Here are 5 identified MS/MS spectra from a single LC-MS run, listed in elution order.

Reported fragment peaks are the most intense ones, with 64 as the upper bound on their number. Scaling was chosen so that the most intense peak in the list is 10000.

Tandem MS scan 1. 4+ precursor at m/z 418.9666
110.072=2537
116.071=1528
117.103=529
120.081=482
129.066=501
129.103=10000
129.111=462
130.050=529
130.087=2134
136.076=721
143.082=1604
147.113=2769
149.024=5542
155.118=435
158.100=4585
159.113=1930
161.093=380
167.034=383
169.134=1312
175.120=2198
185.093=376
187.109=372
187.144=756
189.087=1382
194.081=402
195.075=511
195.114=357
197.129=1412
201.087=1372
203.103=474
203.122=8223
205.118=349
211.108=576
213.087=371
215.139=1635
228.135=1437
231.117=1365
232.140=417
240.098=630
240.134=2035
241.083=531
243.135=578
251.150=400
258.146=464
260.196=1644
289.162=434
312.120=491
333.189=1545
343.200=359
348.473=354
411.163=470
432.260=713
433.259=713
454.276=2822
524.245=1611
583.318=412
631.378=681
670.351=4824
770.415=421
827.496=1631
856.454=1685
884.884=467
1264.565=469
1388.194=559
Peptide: [Acetyl]-ETSLDTKSVSEGHLK
Match confidence: fairly confident
Could also be: none
Mods: acetylation on the N-terminus
Elemental formula: C70H117N19O28
Protein match: Glial fibrillary acidic protein (GFAP, P14136)
Organism: Homo sapiens
Fragment ions:
110.072,imm(H)
129.103,y1-H2O
130.087,y1-NH3
147.113,y1
195.114,y5+++
260.196,y2
411.163,internal SEGH
454.276,y4
583.318,y5
670.351,y6
856.454,y8

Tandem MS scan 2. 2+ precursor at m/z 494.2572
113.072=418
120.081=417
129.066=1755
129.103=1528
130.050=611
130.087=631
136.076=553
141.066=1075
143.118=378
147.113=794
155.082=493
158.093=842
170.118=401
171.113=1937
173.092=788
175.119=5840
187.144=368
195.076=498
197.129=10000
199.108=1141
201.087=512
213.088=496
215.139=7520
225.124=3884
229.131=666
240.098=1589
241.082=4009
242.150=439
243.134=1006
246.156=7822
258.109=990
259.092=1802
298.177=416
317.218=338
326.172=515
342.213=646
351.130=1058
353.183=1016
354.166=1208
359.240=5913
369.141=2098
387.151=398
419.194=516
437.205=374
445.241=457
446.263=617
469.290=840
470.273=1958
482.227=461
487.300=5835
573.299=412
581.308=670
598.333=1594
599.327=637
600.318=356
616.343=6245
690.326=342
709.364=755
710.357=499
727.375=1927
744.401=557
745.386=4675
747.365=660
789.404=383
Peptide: ELQ[Deamidated]EQLAR
Match confidence: fairly confident
Could also be: ELQEQLAR as its M+1 isotope - doubtful
A deamidated peptide is hard to tell from a heavier isotope of the unmodified one.
Mods: deamidation on Q3
Elemental formula: C41H70N12O16
Protein match: Glial fibrillary acidic protein (GFAP, P14136)
Organism: Homo sapiens
Fragment ions under the best match:
158.093,y1-NH3
175.119,y1
215.139,a2
225.124,b2-H2O
229.131,y2-NH3
240.098,internal EQ-H2O
241.082,internal Q[Deamidated]E-H2O
242.150,internal QL
243.134,b2
246.156,y2
258.109,internal EQ
259.092,internal Q[Deamidated]E
342.213,y3-NH3
354.166,b3-H2O
359.240,y3
369.141,internal Q[Deamidated]EQ-H2O
387.151,internal Q[Deamidated]EQ
469.290,y4-H2O
470.273,y4-NH3
487.300,y4
598.333,y5-H2O
616.343,y5
727.375,y6-H2O
745.386,y6

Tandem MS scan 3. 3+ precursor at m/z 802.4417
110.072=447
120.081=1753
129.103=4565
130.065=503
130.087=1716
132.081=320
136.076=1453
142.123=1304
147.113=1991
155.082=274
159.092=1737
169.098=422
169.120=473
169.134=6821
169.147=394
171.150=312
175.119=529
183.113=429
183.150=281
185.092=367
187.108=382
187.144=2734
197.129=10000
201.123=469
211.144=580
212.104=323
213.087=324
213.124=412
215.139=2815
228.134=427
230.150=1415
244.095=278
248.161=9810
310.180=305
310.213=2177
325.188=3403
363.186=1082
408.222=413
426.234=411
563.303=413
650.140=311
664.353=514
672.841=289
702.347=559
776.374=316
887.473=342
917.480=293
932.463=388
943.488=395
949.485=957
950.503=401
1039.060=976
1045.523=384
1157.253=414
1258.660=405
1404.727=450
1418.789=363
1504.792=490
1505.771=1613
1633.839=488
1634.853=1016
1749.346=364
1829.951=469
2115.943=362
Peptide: ITIPVQTFSNLQIRETSLDTK as its M+1 isotope
Match confidence: fairly confident
Could also be: none
Mods: none
Elemental formula: C106H178N28O35
Protein match: Glial fibrillary acidic protein (GFAP, P14136)
Organism: Homo sapiens
Fragment ions:
120.081,imm(F)
129.103,y1-H2O
130.087,y1-NH3
147.113,y1
183.113,internal SL-H2O
183.150,internal IP-CO
187.144,a2
197.129,b2-H2O
201.123,internal SL
211.144,internal IP
215.139,b2
228.134,internal VQ
230.150,y2-H2O
248.161,y2
310.213,b3-H2O
325.188,internal PVQ
363.186,y3
426.234,internal PVQT
563.303,y5
664.353,y6
776.374,y7-NH3
932.463,y8-NH3
949.485,y8
1039.060,y18++
1504.792,y13
1633.839,y14-H2O
1634.853,y14-NH3

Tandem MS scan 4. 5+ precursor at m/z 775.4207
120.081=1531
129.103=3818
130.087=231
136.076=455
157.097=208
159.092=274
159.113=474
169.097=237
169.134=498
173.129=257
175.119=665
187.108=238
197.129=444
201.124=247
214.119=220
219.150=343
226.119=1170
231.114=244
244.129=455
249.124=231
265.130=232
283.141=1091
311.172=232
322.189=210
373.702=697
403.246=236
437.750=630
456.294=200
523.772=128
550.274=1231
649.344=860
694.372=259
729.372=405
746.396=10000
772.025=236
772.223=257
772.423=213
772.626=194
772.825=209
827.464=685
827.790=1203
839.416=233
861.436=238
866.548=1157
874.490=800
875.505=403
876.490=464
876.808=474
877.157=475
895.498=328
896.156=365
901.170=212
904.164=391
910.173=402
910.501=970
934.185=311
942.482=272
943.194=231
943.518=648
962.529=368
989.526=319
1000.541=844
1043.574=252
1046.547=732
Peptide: FVRYQFTPAFLRLRQVGATVEFTVGDKPVNNFR
Match confidence: fairly confident
Could also be: none
Mods: none
Elemental formula: C180H274N50O46
Protein match: Protein unc-119 homolog A (UNC119, Q13432)
Organism: Homo sapiens
Fragment ions:
120.081,imm(F)
129.103,internal VG-CO
136.076,imm(Y)
157.097,internal VG
169.097,internal PA
169.134,internal PV-CO
173.129,internal TV-CO
175.119,y1
197.129,internal PV
201.124,internal TV
214.119,internal VN
219.150,a2
231.114,internal FT-H2O
244.129,internal DK
249.124,internal FT
311.172,internal PVN
322.189,y2
373.702,y6++
403.246,b3
437.750,y7++
523.772,y9++
550.274,y4
649.344,y5
694.372,b5
729.372,y6-NH3
746.396,y6
772.025,p-NH3^5
772.223,p-NH3^5 isotope
772.423,p-NH3^5 2nd isotope
772.626,p-NH3^5 3rd isotope
827.464,b21+++
874.490,y7
876.490,b22+++
910.173,b23+++
910.501,b23+++ isotope
942.482,b7
943.194,b24+++
962.529,b15++
989.526,y8
1000.541,b26+++
1046.547,y9

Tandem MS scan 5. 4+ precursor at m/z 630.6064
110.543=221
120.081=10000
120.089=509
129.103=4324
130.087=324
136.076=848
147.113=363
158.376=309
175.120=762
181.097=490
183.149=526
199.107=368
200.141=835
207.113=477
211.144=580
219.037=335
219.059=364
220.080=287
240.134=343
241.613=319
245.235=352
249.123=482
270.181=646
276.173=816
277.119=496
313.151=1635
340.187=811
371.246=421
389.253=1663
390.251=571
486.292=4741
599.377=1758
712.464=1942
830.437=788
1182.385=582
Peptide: FKLPTKNEFIPTNFEILPLEK as its M+1 isotope
Match confidence: fairly confident
Could also be: none
Mods: none
Elemental formula: C121H188N26O32
Protein match: Insulin-degrading enzyme (IDE, P14735)
Organism: Homo sapiens
Fragment ions:
120.081,imm(F)
129.103,y1-H2O
130.087,y1-NH3
147.113,y1
181.097,internal PT-H2O
183.149,internal LP-CO
199.107,internal PT
211.144,internal LP
249.123,internal EF-CO
276.173,b2
277.119,internal EF
313.151,internal PTN
340.187,internal PLE
371.246,b3-H2O
389.253,b3
486.292,y4
599.377,y5
712.464,y6
830.437,b14-H2O++

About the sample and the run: Source organism: Homo sapiens. enzyme=trypsin. Fragmentation technique: HCD.